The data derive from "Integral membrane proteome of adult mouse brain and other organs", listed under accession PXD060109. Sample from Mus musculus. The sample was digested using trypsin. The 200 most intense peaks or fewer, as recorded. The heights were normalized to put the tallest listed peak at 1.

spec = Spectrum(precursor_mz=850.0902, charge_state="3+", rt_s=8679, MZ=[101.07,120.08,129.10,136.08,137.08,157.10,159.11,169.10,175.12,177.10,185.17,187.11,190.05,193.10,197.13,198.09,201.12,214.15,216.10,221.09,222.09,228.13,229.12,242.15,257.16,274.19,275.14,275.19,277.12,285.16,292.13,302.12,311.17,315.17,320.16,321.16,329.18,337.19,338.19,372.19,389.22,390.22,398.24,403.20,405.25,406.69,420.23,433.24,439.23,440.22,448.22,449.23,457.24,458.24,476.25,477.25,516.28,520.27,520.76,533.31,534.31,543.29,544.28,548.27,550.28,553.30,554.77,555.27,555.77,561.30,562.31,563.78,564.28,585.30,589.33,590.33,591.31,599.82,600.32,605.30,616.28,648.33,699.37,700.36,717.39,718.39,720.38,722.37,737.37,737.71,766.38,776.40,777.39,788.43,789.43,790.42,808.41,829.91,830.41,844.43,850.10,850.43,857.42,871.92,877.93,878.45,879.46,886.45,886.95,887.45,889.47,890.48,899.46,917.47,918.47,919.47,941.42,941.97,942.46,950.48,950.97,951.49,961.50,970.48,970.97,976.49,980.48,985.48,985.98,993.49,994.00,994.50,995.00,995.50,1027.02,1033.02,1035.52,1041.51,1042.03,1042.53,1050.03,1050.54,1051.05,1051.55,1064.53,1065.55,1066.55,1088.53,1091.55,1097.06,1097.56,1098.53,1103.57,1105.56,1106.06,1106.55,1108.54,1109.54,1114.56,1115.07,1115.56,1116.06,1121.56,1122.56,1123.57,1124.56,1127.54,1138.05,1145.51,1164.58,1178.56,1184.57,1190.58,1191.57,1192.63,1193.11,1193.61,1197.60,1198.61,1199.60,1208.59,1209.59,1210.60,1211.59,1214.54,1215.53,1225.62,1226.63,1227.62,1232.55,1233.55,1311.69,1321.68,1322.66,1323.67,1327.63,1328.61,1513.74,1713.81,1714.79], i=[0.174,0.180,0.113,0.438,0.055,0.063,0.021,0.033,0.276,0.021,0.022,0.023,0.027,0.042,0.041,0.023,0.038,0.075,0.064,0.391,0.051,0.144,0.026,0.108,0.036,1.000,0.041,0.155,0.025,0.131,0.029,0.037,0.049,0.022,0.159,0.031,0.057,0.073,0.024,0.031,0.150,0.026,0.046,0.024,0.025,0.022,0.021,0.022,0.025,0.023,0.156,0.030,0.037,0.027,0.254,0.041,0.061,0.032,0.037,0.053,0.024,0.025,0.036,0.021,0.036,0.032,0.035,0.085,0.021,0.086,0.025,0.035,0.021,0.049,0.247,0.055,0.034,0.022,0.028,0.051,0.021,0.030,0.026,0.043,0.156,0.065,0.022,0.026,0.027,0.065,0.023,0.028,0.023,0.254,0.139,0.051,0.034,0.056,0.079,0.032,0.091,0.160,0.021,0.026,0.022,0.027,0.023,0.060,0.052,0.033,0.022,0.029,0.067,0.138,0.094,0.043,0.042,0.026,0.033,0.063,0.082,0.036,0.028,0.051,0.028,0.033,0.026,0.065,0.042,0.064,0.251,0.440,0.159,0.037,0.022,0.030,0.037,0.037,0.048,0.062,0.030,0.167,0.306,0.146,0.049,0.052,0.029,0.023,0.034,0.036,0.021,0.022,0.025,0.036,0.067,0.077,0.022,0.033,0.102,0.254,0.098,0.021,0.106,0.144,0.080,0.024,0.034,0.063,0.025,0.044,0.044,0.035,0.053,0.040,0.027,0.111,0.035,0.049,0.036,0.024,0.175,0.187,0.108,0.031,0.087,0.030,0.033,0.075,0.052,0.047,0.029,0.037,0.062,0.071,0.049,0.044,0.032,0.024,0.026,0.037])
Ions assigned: none made
Ranked matches: no confident match
Neutral mass: 2547.249 Da